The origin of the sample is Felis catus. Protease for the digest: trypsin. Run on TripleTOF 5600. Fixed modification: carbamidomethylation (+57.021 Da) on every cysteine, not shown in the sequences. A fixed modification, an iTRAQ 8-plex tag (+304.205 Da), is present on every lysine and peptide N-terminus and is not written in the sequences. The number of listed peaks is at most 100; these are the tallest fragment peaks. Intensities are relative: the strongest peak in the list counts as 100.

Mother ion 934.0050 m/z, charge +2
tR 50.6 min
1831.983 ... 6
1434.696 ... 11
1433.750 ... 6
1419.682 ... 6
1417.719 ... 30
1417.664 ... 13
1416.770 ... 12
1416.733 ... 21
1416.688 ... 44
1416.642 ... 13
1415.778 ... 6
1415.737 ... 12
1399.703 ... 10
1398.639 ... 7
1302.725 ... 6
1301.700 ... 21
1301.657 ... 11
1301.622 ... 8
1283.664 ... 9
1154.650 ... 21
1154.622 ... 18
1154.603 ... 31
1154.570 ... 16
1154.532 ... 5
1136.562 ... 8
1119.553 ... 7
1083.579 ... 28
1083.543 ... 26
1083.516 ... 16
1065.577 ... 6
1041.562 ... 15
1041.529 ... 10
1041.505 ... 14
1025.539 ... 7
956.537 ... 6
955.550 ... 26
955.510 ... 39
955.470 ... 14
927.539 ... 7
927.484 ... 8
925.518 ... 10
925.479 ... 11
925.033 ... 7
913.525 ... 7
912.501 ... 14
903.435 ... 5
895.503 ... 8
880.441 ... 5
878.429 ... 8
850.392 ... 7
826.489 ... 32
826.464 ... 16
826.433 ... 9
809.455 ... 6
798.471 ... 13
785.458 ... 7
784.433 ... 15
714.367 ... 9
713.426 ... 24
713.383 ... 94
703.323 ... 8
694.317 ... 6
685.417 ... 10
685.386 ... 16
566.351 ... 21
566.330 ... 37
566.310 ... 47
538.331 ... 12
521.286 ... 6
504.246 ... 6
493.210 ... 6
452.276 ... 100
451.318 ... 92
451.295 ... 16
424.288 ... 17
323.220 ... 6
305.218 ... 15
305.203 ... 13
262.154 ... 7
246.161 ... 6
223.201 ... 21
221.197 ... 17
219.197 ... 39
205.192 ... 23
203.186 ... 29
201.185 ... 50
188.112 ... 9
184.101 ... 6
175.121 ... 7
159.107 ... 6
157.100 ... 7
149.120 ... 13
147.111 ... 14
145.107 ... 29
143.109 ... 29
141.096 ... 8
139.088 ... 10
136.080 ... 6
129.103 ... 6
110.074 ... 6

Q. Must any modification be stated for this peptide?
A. No, there is none to report.

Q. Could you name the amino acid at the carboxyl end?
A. Lysine, written K.

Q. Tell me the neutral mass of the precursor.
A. It comes to 1865.995 Da, via (m/z − 1.00728) × 2.

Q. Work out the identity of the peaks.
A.
mz,ion
452.28,b1
713.38,b3
451.32,y1
1416.69,b9
955.51,b5
566.33,b2
1083.58,b6
713.43,y3
566.35,y2
1301.70,b8
1154.62,b7
424.29,a1
685.39,a3
826.46,b4
1041.56,y6
912.50,y5
1415.74,y9
538.33,a2
1399.70,b9-17
925.52,prec-17^2
1283.66,b8-18
521.29,y6^2
809.46,b4-17
504.25,internal NFLE
1065.58,b6-18

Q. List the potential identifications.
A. FNFLEQAFDK - secure, 99%

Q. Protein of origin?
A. BTB domain-containing protein (KCTD12, A0ABI7WJX0), residues 276 to 285.

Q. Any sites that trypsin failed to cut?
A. Missed cleavages: none.

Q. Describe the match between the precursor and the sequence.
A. The computed m/z is 934.0141; the error is therefore -9.8 ppm.

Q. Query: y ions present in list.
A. y1, y2, y3, y5, y6 and y9.